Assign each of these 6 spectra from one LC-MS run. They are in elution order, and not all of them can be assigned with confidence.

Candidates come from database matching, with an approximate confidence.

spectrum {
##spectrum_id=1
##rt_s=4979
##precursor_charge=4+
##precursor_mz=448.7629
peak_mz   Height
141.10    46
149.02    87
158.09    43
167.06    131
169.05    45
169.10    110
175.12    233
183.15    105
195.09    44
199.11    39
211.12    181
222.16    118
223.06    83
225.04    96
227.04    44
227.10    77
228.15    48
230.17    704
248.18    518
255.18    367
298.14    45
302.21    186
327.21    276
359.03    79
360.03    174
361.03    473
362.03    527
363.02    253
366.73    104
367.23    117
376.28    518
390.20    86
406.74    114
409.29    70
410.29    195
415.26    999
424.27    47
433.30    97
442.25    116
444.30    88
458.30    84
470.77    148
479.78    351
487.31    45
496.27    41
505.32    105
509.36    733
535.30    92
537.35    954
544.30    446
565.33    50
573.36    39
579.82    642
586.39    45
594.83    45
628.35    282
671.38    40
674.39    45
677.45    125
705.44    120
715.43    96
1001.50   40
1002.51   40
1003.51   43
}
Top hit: VARPLPAEEPERAK(tmt) (confident, 99%)
Modified residues: a TMT 6/10/11-plex tag on K14; Formula: C76[13C]4H135N22[15N]O23; Intensity explained: 60%
Assignments: 376.28 (y1 +K(tmt)) | 302.21 (y3²⁺ +RA) | 366.73 (y4²⁺ +E) | 415.26 (y5²⁺ +P) | 479.78 (y6²⁺ +E) | 544.30 (y7²⁺ +E) | 579.82 (y8²⁺ +A) | 628.35 (y9²⁺ +P) | 327.21 (b3 +VAR) | 424.27 (b4 +P) | 537.35 (b5 +L) | 705.44 (b7 +PA) | 586.39 (y3-NH3) | 715.43 (y4-NH3) | 406.74 (y5-NH3²⁺) | 470.77 (y6-H2O²⁺) | 535.30 (y7-H2O²⁺) | 509.36 (a5) | 677.45 (a7) | 141.10 (internal PA-CO) | 169.10 (internal PA) | 199.11 (internal EP-CO) | 227.10 (internal EP) | 228.15 (internal AR) | 298.14 (internal PAE) | 230.17 (whole tag)

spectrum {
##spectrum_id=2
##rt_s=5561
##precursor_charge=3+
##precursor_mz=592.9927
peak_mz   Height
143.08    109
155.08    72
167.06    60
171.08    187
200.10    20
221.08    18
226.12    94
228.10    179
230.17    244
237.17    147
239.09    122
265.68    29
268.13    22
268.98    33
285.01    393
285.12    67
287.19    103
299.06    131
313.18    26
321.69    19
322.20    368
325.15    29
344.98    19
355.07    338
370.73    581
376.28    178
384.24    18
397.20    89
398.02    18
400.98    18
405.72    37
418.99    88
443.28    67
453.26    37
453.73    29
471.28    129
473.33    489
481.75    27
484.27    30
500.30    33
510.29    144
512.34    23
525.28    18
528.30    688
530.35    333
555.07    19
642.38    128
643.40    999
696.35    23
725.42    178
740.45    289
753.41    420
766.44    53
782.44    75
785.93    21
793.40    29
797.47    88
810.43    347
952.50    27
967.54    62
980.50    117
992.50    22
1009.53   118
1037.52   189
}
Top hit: (tmt)-GPSGPQGP(ox)GGPP(ox)GPK(tmt) (likely, 75%)
Assignments: 376.28 (y1 +K(tmt)) | 473.33 (y2 +P) | 237.17 (y2²⁺) | 530.35 (y3 +G) | 265.68 (y3²⁺) | 643.40 (y4 +P(ox)) | 322.20 (y4²⁺) | 740.45 (y5 +P) | 370.73 (y5²⁺) | 797.47 (y6 +G) | 967.54 (y8 +P(ox)G) | 484.27 (y8²⁺) | 287.19 (b1 +(tmt)-G) | 384.24 (b2 +P) | 471.28 (b3 +S) | 528.30 (b4 +G) | 753.41 (b6 +PQ) | 810.43 (b7 +G) | 980.50 (b9 +P(ox)G) | 1037.52 (b10 +G) | 512.34 (y3-H2O) | 453.26 (b3-H2O) | 510.29 (b4-H2O) | 793.40 (b7-NH3) | 443.28 (a3) | 500.30 (a4) | 725.42 (a6) | 782.44 (a7) | 952.50 (a9) | 1009.53 (a10) | 143.08 (internal GP(ox)-CO) | 155.08 (internal GP) | 171.08 (internal GP(ox)) | 226.12 (internal PQ) | 228.10 (internal GP(ox)G) | 268.13 (internal GPP(ox)) | 285.12 (internal GP(ox)GG) | 325.15 (internal P(ox)GGP) | 230.17 (whole tag)

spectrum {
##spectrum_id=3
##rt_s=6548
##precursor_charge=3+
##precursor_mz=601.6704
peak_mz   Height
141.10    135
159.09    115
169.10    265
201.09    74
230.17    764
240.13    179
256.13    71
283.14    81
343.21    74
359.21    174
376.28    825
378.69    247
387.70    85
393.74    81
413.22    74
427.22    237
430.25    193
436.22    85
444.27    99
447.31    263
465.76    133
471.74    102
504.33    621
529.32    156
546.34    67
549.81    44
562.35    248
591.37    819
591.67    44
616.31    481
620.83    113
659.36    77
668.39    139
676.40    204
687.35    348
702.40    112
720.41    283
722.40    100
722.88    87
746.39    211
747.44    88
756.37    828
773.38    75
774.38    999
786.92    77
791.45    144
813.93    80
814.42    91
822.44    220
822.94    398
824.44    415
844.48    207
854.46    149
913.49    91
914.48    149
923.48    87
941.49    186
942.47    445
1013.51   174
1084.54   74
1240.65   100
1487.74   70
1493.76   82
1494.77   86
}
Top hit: (tmt)-EAVREGSPANWK(tmt) selected as M+1 (confident, 99%)
Modified residues: a TMT 6/10/11-plex tag on the N-terminus and a TMT 6/10/11-plex tag on K12; Formula: C74[13C]8H130N20[15N]2O23; Intensity explained: 29%
Assignments: 376.28 (y1 +K(tmt)) | 562.35 (y2 +W) | 676.40 (y3 +N) | 747.44 (y4 +A) | 844.48 (y5 +P) | 722.40 (y11²⁺) | 359.21 (b1 +(tmt)-E) | 430.25 (b2 +A) | 529.32 (b3 +V) | 343.21 (b4²⁺ +R) | 1240.65 (b10) | 620.83 (b10²⁺) | 668.39 (b4-NH3) | 854.46 (b6-NH3) | 941.49 (b7-NH3) | 256.13 (internal SPA) | 283.14 (internal PAN) | 159.09 (immonium W) | 230.17 (whole tag)

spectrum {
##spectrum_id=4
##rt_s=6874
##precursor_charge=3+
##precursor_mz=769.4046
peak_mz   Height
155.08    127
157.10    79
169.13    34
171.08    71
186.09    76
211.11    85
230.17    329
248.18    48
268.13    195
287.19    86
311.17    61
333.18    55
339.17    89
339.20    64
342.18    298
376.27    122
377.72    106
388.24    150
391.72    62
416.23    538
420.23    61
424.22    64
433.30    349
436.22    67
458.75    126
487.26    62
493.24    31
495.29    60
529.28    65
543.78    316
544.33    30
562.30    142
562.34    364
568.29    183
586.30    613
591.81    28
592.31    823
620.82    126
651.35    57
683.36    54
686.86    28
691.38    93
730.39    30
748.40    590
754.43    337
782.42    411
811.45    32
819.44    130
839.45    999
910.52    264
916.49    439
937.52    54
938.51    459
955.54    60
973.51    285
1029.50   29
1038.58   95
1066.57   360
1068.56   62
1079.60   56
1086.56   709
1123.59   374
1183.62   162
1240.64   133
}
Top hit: (tmt)-GEP(ox)GPVGVQGPP(ox)GPAGEEGK(tmt) (probable, 90%)
Modified residues: a TMT 6/10/11-plex tag on the N-terminus, oxidation on P3, oxidation on P12 and a TMT 6/10/11-plex tag on K20; Formula: C94[13C]8H162N24[15N]2O34; Intensity explained: 90%
Assignments: 376.27 (y1 +K(tmt)) | 433.30 (y2 +G) | 562.34 (y3 +E) | 691.38 (y4 +E) | 748.40 (y5 +G) | 819.44 (y6 +A) | 916.49 (y7 +P) | 458.75 (y7²⁺) | 973.51 (y8 +G) | 487.26 (y8²⁺) | 1086.56 (y9 +P(ox)) | 543.78 (y9²⁺) | 1183.62 (y10 +P) | 592.31 (y10²⁺) | 1240.64 (y11 +G) | 620.82 (y11²⁺) | 287.19 (b1 +(tmt)-G) | 416.23 (b2 +E) | 529.28 (b3 +P(ox)) | 586.30 (b4 +G) | 683.36 (b5 +P) | 782.42 (b6 +V) | 839.45 (b7 +G) | 938.51 (b8 +V) | 1066.57 (b9 +Q) | 1123.59 (b10 +G) | 544.33 (y3-H2O) | 730.39 (y5-H2O) | 1068.56 (y9-H2O) | 568.29 (b4-H2O) | 388.24 (a2) | 754.43 (a6) | 811.45 (a7) | 910.52 (a8) | 1038.58 (a9) | 155.08 (internal GP) | 157.10 (internal VG) | 171.08 (internal P(ox)G) | 186.09 (internal QG) | 211.11 (internal PP(ox)) | 268.13 (internal P(ox)GP) | 311.17 (internal GPVG) | 339.17 (internal P(ox)GPA) | 424.22 (internal P(ox)GPVG) | 436.22 (internal PP(ox)GPA) | 493.24 (internal PP(ox)GPAG) | 230.17 (whole tag)

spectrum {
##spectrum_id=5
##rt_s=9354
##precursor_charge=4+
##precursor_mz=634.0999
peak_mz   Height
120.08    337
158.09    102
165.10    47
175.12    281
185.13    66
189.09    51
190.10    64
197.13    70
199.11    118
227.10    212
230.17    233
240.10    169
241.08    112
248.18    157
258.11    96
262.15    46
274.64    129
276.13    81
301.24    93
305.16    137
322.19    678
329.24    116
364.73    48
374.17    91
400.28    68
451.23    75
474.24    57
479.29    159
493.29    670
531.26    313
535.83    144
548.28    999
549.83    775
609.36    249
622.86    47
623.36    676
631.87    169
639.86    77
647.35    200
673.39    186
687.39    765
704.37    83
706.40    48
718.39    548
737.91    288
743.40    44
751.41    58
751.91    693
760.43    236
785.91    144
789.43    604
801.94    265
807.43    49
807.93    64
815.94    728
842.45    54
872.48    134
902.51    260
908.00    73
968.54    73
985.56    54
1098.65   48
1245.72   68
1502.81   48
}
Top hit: (tmt)-VAATRQEIFQEQLAAVPEFR selected as M+1 (confident, 99%)
Modified residues: a TMT 6/10/11-plex tag on the N-terminus; Formula: C111[13C]4H183N30[15N]O33; Intensity explained: 80%
Assignments: 175.12 (y1 +R) | 322.19 (y2 +F) | 451.23 (y3 +E) | 548.28 (y4 +P) | 274.64 (y4²⁺) | 647.35 (y5 +V) | 718.39 (y6 +A) | 789.43 (y7 +A) | 902.51 (y8 +L) | 329.24 (b1 +(tmt)-V) | 400.28 (b2 +A) | 364.73 (b5²⁺ +ATR) | 985.56 (b7 +QE) | 493.29 (b7²⁺) | 1098.65 (b8 +I) | 549.83 (b8²⁺) | 1245.72 (b9 +F) | 623.36 (b9²⁺) | 687.39 (b10²⁺ +Q) | 1502.81 (b11 +E) | 751.91 (b11²⁺) | 815.94 (b12²⁺ +Q) | 872.48 (b13²⁺ +L) | 908.00 (b14²⁺ +A) | 158.09 (y1-NH3) | 305.16 (y2-NH3) | 531.26 (y4-NH3) | 968.54 (b7-NH3) | 743.40 (b11-NH3²⁺) | 807.43 (b12-NH3²⁺) | 301.24 (a1) | 185.13 (internal LA) | 197.13 (internal VP) | 199.11 (internal PE-CO) | 227.10 (internal PE) | 240.10 (internal QE-H2O) | 258.11 (internal QE) | 276.13 (internal FQ) | 374.17 (internal PEF) | 120.08 (immonium F) | 230.17 (whole tag) | 807.93 (b12-NH3²⁺+i)

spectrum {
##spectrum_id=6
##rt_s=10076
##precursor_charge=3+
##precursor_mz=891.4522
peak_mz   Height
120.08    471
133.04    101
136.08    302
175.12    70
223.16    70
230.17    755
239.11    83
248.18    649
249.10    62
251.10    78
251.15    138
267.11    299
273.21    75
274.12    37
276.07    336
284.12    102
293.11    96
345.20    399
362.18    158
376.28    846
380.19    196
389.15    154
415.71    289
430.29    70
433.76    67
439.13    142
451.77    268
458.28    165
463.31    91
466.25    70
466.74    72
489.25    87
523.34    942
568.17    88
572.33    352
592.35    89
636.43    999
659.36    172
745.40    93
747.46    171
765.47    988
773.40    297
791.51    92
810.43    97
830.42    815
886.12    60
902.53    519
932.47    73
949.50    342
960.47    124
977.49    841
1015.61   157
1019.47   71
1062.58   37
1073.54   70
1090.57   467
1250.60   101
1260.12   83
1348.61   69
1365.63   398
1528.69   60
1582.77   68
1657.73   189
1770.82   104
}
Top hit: (tmt)-DLNSNGFIC(cam)DYELHELFK(tmt) (confident, 99%)
Modified residues: a TMT 6/10/11-plex tag on the N-terminus, carbamidomethylation on C9 and a TMT 6/10/11-plex tag on K18; Formula: C115[13C]8H184N26[15N]2O36S; Intensity explained: 86%; Peptide ends: one end was not made by the enzyme
Assignments: 376.28 (y1 +K(tmt)) | 523.34 (y2 +F) | 636.43 (y3 +L) | 765.47 (y4 +E) | 902.53 (y5 +H) | 451.77 (y5²⁺) | 1015.61 (y6 +L) | 1582.77 (y10) | 345.20 (b1 +(tmt)-D) | 458.28 (b2 +L) | 572.33 (b3 +N) | 659.36 (b4 +S) | 773.40 (b5 +N) | 830.42 (b6 +G) | 977.49 (b7 +F) | 1090.57 (b8 +I) | 1250.60 (b9 +C(cam)) | 1365.63 (b10 +D) | 1528.69 (b11 +Y) | 1657.73 (b12 +E) | 1770.82 (b13 +L) | 747.46 (y4-H2O) | 960.47 (b7-NH3) | 1073.54 (b8-NH3) | 1348.61 (b10-NH3) | 430.29 (a2) | 745.40 (a5) | 949.50 (a7) | 1062.58 (a8) | 223.16 (internal LH-CO) | 239.11 (internal HE-CO) | 249.10 (internal HE-H2O) | 251.15 (internal LH) | 267.11 (internal HE) | 274.12 (internal IC(cam)) | 276.07 (internal C(cam)D) | 293.11 (internal YE) | 362.18 (internal ELH-H2O) | 380.19 (internal ELH) | 389.15 (internal IC(cam)D) | 439.13 (internal C(cam)DY) | 568.17 (internal C(cam)DYE) | 120.08 (immonium F) | 133.04 (immonium C(cam)) | 136.08 (immonium Y) | 230.17 (whole tag)

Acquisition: Source organism: Homo sapiens. Proteins were subjected to digestion with trypsin. MS instrument: Q Exactive | fragmentation: HCD.